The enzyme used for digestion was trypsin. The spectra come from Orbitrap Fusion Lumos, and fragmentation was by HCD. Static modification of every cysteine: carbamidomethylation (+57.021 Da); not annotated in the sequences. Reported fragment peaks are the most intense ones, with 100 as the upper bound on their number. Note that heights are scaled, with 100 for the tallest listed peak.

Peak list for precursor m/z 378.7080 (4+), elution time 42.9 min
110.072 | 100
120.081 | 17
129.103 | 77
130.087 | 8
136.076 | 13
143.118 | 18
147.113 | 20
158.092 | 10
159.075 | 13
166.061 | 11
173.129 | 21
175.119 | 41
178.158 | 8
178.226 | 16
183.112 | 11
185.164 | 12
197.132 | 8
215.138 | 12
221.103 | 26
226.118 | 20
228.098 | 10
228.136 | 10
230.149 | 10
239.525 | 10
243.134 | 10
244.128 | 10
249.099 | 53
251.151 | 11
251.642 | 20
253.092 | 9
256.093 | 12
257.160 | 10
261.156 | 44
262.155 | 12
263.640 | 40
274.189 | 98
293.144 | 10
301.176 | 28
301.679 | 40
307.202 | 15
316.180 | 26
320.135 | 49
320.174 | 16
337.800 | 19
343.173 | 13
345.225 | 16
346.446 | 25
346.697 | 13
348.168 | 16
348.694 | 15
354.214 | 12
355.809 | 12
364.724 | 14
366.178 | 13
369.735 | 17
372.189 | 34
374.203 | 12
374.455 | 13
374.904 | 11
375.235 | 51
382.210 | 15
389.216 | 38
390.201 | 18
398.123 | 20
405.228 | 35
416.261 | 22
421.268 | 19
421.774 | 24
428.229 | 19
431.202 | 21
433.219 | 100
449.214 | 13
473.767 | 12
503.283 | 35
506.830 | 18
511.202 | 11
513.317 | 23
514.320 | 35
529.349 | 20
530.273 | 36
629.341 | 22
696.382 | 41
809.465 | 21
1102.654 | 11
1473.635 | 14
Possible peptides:
#1 EHVTVHLGLHDVR (0.99)
Modifications: none
Share of listed intensity explained: 34%
Bonds covered: 9 of 12
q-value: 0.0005
Peaks accounted for: 175.119 -> y1 +R; 274.189 -> y2 +V; 389.216 -> y3 +D; 263.640 -> y4(2+) +H; 696.382 -> y6 +GL; 348.694 -> y6(2+); 809.465 -> y7 +L; 473.767 -> y8(2+) +H; 316.180 -> y8(3+); 346.446 -> y12(4+); 366.178 -> b3 +EHV; 158.092 -> y1-NH3; 257.160 -> y2-NH3; 372.189 -> y3-NH3; 249.099 -> b2-H2O; 348.168 -> b3-H2O; 449.214 -> b4-H2O; 343.173 -> b6-H2O(2+); 428.229 -> b8-H2O(2+); 374.203 -> precursor-H2O(4+); 374.455 -> precursor-NH3(4+); 110.072 -> H immonium; 346.697 -> y12(4+) M+1